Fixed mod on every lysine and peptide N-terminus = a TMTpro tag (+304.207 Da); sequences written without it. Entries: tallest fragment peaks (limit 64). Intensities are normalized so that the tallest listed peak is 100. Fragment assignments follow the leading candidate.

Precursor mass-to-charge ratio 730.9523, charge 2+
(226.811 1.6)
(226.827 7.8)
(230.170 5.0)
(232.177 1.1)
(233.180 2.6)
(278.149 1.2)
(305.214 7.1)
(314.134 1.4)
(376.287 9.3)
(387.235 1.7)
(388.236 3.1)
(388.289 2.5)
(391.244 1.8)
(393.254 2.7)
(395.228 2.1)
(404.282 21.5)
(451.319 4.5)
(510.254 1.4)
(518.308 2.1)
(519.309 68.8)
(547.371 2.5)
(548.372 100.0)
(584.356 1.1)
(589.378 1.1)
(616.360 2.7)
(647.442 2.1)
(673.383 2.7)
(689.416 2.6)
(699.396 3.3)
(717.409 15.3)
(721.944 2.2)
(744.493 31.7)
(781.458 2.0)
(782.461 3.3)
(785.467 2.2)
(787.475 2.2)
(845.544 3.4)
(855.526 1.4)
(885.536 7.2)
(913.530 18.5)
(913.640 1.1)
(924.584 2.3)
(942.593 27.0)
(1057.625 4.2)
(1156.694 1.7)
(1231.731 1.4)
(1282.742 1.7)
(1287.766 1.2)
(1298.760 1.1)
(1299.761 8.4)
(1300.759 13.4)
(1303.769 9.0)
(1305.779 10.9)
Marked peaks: 451.32 -> y1, 548.37 -> y2, 647.44 -> y3, 744.49 -> y4, 845.54 -> y5, 942.59 -> y6, 1057.63 -> y7, 404.28 -> b1, 519.31 -> b2, 616.36 -> b3, 717.41 -> b4, 913.53 -> b6, 924.58 -> y6-H2O, 699.40 -> b4-H2O, 376.29 -> a1, 689.42 -> a4, 885.54 -> a6, 721.94 -> precursor-H2O²⁺, 314.13 -> internal-DPT, 395.23 -> internal-PTPV, 305.21 -> tag ion
Call: VDPTPVPK
Estimated probability: 99%
Modified residues: only the fixed ones; Chemical formula: C55[13C]14H115N11[15N]4O18; Monoisotopic mass: 1459.8896 Da; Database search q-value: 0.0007; Species: Bdellovibrio bacteriovorus; Neutral mass: 1459.890 Da; Peptide ends: one end was not made by the enzyme; Stretches of unproven order: none

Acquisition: Peptides were generated by digestion with trypsin. Instrument = Orbitrap Fusion Lumos.